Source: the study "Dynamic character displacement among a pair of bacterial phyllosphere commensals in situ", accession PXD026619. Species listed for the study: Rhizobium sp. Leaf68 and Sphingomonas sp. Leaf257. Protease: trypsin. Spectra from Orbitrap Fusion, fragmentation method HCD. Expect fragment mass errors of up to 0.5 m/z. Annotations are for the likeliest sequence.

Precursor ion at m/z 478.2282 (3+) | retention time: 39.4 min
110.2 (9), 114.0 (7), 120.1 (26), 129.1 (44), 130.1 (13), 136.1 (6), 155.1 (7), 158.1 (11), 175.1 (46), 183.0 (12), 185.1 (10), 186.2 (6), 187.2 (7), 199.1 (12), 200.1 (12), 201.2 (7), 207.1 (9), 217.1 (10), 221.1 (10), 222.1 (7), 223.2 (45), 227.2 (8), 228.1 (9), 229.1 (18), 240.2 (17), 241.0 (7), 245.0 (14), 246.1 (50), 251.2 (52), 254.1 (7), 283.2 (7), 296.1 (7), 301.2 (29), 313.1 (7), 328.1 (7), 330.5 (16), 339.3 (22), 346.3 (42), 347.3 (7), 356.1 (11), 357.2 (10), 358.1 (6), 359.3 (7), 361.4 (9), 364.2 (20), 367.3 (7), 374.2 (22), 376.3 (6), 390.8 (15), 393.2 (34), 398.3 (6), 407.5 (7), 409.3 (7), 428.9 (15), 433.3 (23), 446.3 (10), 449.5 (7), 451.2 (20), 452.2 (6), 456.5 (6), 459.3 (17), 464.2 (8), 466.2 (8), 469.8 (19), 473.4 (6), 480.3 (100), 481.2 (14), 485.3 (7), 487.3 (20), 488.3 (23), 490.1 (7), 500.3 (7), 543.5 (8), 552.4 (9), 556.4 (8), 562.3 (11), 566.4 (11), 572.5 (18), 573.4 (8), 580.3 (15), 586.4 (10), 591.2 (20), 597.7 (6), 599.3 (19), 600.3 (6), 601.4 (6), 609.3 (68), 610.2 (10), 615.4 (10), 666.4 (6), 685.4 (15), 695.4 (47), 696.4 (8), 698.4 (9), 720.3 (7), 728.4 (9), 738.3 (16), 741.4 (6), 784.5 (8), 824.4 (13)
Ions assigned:
  120.1 imm F
  175.1 y_1
  223.2 a_2
  228.1 y_2-H2O
  229.1 y_2-NH3
  246.1 y_2
  251.2 b_2
  339.3 b_6-H2O 2+
  346.3 b_3-H2O
  364.2 b_3
  393.2 y_3
  433.3 b_4-H2O
  451.2 b_4
  452.2 b_4 iso1
  480.3 y_4
  481.2 y_4 iso1
  562.3 b_5-H2O
  580.3 b_5
  591.2 y_5-H2O
  609.3 y_5
  610.2 y_5 iso1
  695.4 b_6
  696.4 b_6 iso1
  720.3 y_6-H2O
  738.3 y_6
  824.4 b_7
Candidates, best first:
1. HILSEDEESFAR [99%]
PTMs: none | Elemental formula: C61H93N17O23 | Mass error: -0.2 ppm | Intensity explained: 49% | Precursor neutral mass: 1431.663 Da